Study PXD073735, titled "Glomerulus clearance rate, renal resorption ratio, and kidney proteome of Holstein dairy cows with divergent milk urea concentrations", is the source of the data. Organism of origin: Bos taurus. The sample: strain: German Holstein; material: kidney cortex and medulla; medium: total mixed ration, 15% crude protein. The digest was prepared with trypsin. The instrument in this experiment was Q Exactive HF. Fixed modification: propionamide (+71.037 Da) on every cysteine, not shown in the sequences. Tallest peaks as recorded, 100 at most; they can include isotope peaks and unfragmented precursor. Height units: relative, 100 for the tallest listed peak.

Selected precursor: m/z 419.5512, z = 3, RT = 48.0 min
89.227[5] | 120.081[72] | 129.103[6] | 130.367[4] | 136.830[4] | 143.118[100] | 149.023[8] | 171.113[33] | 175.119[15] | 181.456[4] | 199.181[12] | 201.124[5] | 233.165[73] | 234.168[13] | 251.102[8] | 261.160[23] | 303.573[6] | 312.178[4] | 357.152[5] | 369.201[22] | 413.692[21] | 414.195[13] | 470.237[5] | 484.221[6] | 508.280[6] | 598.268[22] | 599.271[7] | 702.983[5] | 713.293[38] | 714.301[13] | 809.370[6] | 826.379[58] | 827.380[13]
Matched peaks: y1 at 175.119, y2 at 312.178, y3 at 369.201, y4 at 484.221, y5 at 598.268, y6 at 713.293, y6(2+) at 357.152, y7 at 826.379, y7(2+) at 413.692, y8(2+) at 470.237, b2 at 171.113, a2 at 143.118, int FI-CO at 233.165, int FI at 261.160, imm(F) at 120.081, int FI-CO M+1 at 234.168, y7(2+) M+1 at 414.195, y5 M+1 at 599.271, y6 M+1 at 714.301, y7 M+1 at 827.380
Candidates, best first: {"AVFILDNDGHR": "very strong"}
Mods: none
Precursor mass error: +0.7 ppm
Matched intensity: 88%
Bond coverage: 9 of 10
Protein's organism: Bos taurus
Measured neutral mass: 1255.632 Da
Order taken from the database: A1-V2